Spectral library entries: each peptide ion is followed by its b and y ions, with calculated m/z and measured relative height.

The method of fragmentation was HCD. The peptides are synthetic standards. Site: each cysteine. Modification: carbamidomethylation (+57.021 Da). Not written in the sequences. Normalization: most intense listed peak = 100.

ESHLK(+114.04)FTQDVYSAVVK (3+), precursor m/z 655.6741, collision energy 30
mass=147.1128 rel_int=27 id=y1
mass=173.1284 rel_int=9 id=y3++
mass=246.1812 rel_int=15 id=y2
mass=345.2496 rel_int=7 id=y3
mass=354.1408 rel_int=20 id=b3
mass=416.2867 rel_int=8 id=y4
mass=428.7192 rel_int=5 id=b6++
mass=467.2249 rel_int=19 id=b4
mass=479.2431 rel_int=8 id=b7++
mass=503.3188 rel_int=31 id=y5
mass=543.2723 rel_int=8 id=b8++
mass=600.7858 rel_int=15 id=b9++
mass=650.3200 rel_int=8 id=b10++
mass=666.3821 rel_int=100 id=y6
mass=709.3628 rel_int=14 id=b5
mass=749.8986 rel_int=5 id=y12++
mass=765.4505 rel_int=34 id=y7
mass=775.3677 rel_int=3 id=b12++
mass=856.4312 rel_int=13 id=b6
mass=880.4775 rel_int=64 id=y8
mass=957.4789 rel_int=7 id=b7
mass=1008.5360 rel_int=18 id=y9
mass=1109.5837 rel_int=6 id=y10

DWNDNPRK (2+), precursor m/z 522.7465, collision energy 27
mass=147.1128 rel_int=7 id=y1
mass=302.1135 rel_int=51 id=b2
mass=303.2139 rel_int=1 id=y2
mass=372.1934 rel_int=26 id=y6++
mass=400.2667 rel_int=21 id=y3
mass=416.1565 rel_int=6 id=b3
mass=465.2330 rel_int=77 id=y7++
mass=514.3096 rel_int=40 id=y4
mass=531.1834 rel_int=17 id=b4
mass=629.3365 rel_int=35 id=y5
mass=645.2263 rel_int=2 id=b5
mass=743.3795 rel_int=100 id=y6
mass=898.3802 rel_int=8 id=b7

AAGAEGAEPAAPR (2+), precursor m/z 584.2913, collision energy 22
mass=143.0815 rel_int=7 id=b2
mass=200.1030 rel_int=17 id=b3
mass=271.1401 rel_int=39 id=b4
mass=272.1717 rel_int=34 id=y2
mass=343.2088 rel_int=8 id=y3
mass=400.1827 rel_int=45 id=b5
mass=414.2459 rel_int=3 id=y4
mass=449.2249 rel_int=7 id=y9++
mass=457.2041 rel_int=12 id=b6
mass=484.7434 rel_int=8 id=y10++
mass=511.2987 rel_int=100 id=y5
mass=513.2542 rel_int=28 id=y11++
mass=528.2413 rel_int=24 id=b7
mass=548.7727 rel_int=10 id=y12++
mass=640.3413 rel_int=48 id=y6
mass=657.2839 rel_int=43 id=b8
mass=711.3784 rel_int=21 id=y7
mass=754.3366 rel_int=3 id=b9
mass=768.3999 rel_int=93 id=y8
mass=825.3737 rel_int=5 id=b10
mass=896.4108 rel_int=16 id=b11
mass=897.4424 rel_int=54 id=y9
mass=968.4796 rel_int=3 id=y10
mass=1025.5011 rel_int=9 id=y11

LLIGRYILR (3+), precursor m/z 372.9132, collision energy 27
mass=175.1190 rel_int=6 id=y1
mass=227.1754 rel_int=5 id=b2
mass=389.2401 rel_int=12 id=y6++
mass=445.7822 rel_int=100 id=y7++
mass=502.3242 rel_int=51 id=y8++
mass=564.3504 rel_int=3 id=y4
mass=716.4454 rel_int=3 id=b6

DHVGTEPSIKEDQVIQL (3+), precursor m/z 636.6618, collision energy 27
mass=132.1019 rel_int=31 id=y1
mass=253.0931 rel_int=43 id=b2
mass=260.1605 rel_int=65 id=y2
mass=352.1616 rel_int=36 id=b3
mass=373.2445 rel_int=9 id=y3
mass=409.1830 rel_int=8 id=b4
mass=510.2307 rel_int=8 id=b5
mass=597.2935 rel_int=5 id=b11++
mass=639.2733 rel_int=61 id=b6
mass=654.8069 rel_int=10 id=b12++
mass=718.8362 rel_int=67 id=b13++
mass=736.3260 rel_int=4 id=b7
mass=768.3704 rel_int=100 id=b14++
mass=823.3581 rel_int=7 id=b8
mass=824.9125 rel_int=32 id=b15++
mass=888.9418 rel_int=9 id=b16++
mass=936.4421 rel_int=39 id=b9
mass=1064.5371 rel_int=5 id=b10
mass=1193.5797 rel_int=3 id=b11
mass=1308.6067 rel_int=3 id=b12

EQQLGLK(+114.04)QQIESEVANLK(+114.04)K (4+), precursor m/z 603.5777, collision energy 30
mass=147.1128 rel_int=14 id=y1
mass=258.1085 rel_int=17 id=b2
mass=308.6925 rel_int=6 id=y4++
mass=344.2110 rel_int=13 id=y5++
mass=386.1670 rel_int=16 id=b3
mass=389.2507 rel_int=35 id=y2
mass=393.7452 rel_int=9 id=y6++
mass=456.2509 rel_int=3 id=b7++
mass=499.2511 rel_int=23 id=b4
mass=501.7826 rel_int=7 id=y8++
mass=502.3347 rel_int=28 id=y3
mass=520.2802 rel_int=3 id=b8++
mass=556.2725 rel_int=8 id=b5
mass=566.3038 rel_int=6 id=y9++
mass=584.3094 rel_int=6 id=b9++
mass=616.3777 rel_int=82 id=y4
mass=622.8459 rel_int=9 id=y10++
mass=638.3532 rel_int=4 id=y15+++
mass=640.8515 rel_int=7 id=b10++
mass=669.3566 rel_int=30 id=b6
mass=687.4148 rel_int=100 id=y5
mass=705.3728 rel_int=7 id=b11++
mass=748.8888 rel_int=6 id=b12++
mass=786.4832 rel_int=34 id=y6
mass=813.4101 rel_int=11 id=b13++
mass=871.9734 rel_int=7 id=y13++
mass=911.4945 rel_int=12 id=b7
mass=915.5258 rel_int=8 id=y7
mass=957.0262 rel_int=4 id=y15++
mass=1002.5579 rel_int=28 id=y8
mass=1039.5531 rel_int=4 id=b8
mass=1131.6005 rel_int=14 id=y9

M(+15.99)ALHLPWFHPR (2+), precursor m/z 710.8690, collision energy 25
mass=175.1190 rel_int=6 id=y1
mass=219.0798 rel_int=7 id=b2
mass=272.1717 rel_int=10 id=y2
mass=332.1638 rel_int=12 id=b3
mass=409.2306 rel_int=8 id=y3
mass=469.2228 rel_int=22 id=b4
mass=545.2907 rel_int=19 id=y8++
mass=556.2991 rel_int=4 id=y4
mass=582.3068 rel_int=48 id=b5
mass=601.8327 rel_int=9 id=y9++
mass=679.3596 rel_int=66 id=b6
mass=742.3784 rel_int=2 id=y5
mass=839.4311 rel_int=100 id=y6
mass=952.5152 rel_int=23 id=y7
mass=1012.5073 rel_int=4 id=b8
mass=1089.5741 rel_int=20 id=y8
mass=1149.5663 rel_int=5 id=b9
mass=1202.6582 rel_int=2 id=y9

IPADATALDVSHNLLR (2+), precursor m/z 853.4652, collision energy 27
mass=175.1190 rel_int=10 id=y1
mass=211.1441 rel_int=10 id=b2
mass=397.2082 rel_int=14 id=b4
mass=468.2453 rel_int=14 id=b5
mass=515.3300 rel_int=10 id=y4
mass=569.2930 rel_int=10 id=b6
mass=640.3301 rel_int=19 id=b7
mass=652.3889 rel_int=10 id=y5
mass=655.3647 rel_int=10 id=y12++
mass=712.8782 rel_int=10 id=y13++
mass=739.4210 rel_int=24 id=y6
mass=748.3968 rel_int=10 id=y14++
mass=753.4141 rel_int=10 id=b8
mass=796.9232 rel_int=100 id=y15++
mass=838.4894 rel_int=24 id=y7
mass=868.4411 rel_int=10 id=b9
mass=953.5163 rel_int=29 id=y8
mass=1066.6003 rel_int=29 id=y9
mass=1137.6375 rel_int=24 id=y10
mass=1238.6852 rel_int=19 id=y11
mass=1309.7223 rel_int=10 id=y12
mass=1424.7493 rel_int=5 id=y13
mass=1495.7864 rel_int=10 id=y14

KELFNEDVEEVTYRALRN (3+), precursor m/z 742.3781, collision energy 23
mass=133.0608 rel_int=16 id=y1
mass=258.1448 rel_int=8 id=b2
mass=371.2289 rel_int=16 id=b3
mass=496.7854 rel_int=19 id=y8++
mass=518.2973 rel_int=10 id=b4
mass=561.3067 rel_int=13 id=y9++
mass=625.8280 rel_int=4 id=y10++
mass=675.3622 rel_int=33 id=y11++
mass=732.8757 rel_int=28 id=y12++
mass=797.3970 rel_int=20 id=y13++
mass=854.4185 rel_int=41 id=y14++
mass=876.4098 rel_int=13 id=b7
mass=927.9527 rel_int=53 id=y15++
mass=984.4947 rel_int=100 id=y16++
mass=1049.0160 rel_int=76 id=y17++

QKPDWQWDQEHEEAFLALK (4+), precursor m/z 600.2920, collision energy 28
mass=147.1128 rel_int=12 id=y1
mass=260.1969 rel_int=10 id=y2
mass=328.1635 rel_int=5 id=b5++
mass=331.2340 rel_int=8 id=y3
mass=392.1928 rel_int=4 id=b6++
mass=444.3181 rel_int=5 id=y4
mass=469.2405 rel_int=4 id=b4
mass=529.2875 rel_int=8 id=y9++
mass=539.2632 rel_int=3 id=y13+++
mass=593.8088 rel_int=4 id=y10++
mass=655.3198 rel_int=10 id=b5
mass=657.8381 rel_int=12 id=y11++
mass=662.4236 rel_int=5 id=y6
mass=714.6691 rel_int=10 id=y17+++
mass=715.3515 rel_int=64 id=y12++
mass=757.3674 rel_int=4 id=y18+++
mass=783.3784 rel_int=5 id=b6
mass=791.4662 rel_int=6 id=y7
mass=808.3912 rel_int=100 id=y13++
mass=872.4205 rel_int=6 id=y14++
mass=920.5088 rel_int=8 id=y8
mass=965.4601 rel_int=3 id=y15++
mass=1057.5676 rel_int=7 id=y9
mass=1071.5000 rel_int=3 id=y17++
mass=1186.6102 rel_int=1 id=y10